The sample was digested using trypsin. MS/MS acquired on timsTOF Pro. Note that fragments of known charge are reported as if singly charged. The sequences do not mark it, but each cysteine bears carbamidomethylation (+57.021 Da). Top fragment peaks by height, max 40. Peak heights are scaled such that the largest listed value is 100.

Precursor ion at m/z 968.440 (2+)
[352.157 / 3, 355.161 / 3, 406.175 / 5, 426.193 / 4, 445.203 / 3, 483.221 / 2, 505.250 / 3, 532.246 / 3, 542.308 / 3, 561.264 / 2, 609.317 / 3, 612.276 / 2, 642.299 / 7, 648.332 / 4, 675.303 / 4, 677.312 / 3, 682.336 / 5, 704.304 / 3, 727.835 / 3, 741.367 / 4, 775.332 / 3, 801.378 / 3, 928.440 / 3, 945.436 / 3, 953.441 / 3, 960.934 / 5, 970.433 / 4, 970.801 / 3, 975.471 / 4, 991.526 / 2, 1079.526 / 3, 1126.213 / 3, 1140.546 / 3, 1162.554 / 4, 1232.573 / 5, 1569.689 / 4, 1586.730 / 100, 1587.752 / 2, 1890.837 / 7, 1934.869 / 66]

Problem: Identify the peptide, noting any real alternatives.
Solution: {"YWPQEAGEYAVHVLCN": "99%"}

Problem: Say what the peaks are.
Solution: 355.161 (int. PQE) | 406.175 (y3) | 483.221 (int. PQEAG) | 505.250 (y4) | 642.299 (y5) | 704.304 (b5) | 741.367 (y6) | 775.332 (b6) | 975.471 (y8) | 1232.573 (y11) | 1569.689 (y14-NH3) | 1586.730 (y14)

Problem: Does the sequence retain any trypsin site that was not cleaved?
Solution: None were missed.

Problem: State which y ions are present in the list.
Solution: y3, y4, y5, y6, y8, y11 and y14.

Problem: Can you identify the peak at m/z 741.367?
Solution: Peak m/z 741.367 -> y6: the last 6 residues (VHVLCN), charge 1+.